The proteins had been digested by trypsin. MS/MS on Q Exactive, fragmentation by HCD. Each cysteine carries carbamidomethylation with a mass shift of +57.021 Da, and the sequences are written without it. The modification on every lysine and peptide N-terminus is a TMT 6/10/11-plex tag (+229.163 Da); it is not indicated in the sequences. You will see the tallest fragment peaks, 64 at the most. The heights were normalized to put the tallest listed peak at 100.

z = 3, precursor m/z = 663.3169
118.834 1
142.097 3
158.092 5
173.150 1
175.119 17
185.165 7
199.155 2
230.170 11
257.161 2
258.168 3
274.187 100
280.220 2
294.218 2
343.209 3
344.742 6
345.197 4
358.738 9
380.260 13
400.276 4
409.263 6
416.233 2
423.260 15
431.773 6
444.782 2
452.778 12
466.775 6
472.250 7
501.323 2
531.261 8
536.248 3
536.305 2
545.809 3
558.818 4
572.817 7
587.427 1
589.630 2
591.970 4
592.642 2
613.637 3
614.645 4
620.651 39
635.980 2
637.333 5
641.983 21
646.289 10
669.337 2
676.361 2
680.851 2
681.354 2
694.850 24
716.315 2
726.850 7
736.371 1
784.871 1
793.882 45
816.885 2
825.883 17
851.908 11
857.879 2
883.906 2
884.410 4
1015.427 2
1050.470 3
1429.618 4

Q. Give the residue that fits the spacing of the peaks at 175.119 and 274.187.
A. The distance between the peaks is 99.068, which fits the residue mass of valine (V), 99.068.

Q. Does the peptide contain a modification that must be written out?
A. Yes, the peptide is modified: oxidation on M5 and oxidation on M9.

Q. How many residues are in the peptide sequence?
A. Length: 12 residues.

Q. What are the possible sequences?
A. KEESM(+15.99)EEDM(+15.99)DVR, probability 99%

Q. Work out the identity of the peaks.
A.
- 158.09: y1-NH3
- 175.12: y1
- 230.17: cleaved tag
- 257.16: y2-NH3
- 274.19: y2
- 294.22: b1 2+
- 358.74: b2 2+
- 423.26: b3 2+
- 466.78: b4 2+
- 472.25: y4-CH4SO
- 536.25: y4
- 587.43: b1
- 641.98: precursor-CH4SO 3+
- 669.34: b7 2+
- 726.85: b8 2+
- 857.88: b10 2+

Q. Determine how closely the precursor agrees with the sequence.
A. +0.4 ppm, based on a calculated m/z of 663.3166.

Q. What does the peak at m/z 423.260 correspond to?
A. The m/z 423.260 peak is b3 2+, meaning the first 3 residues (KEE), charge 2+.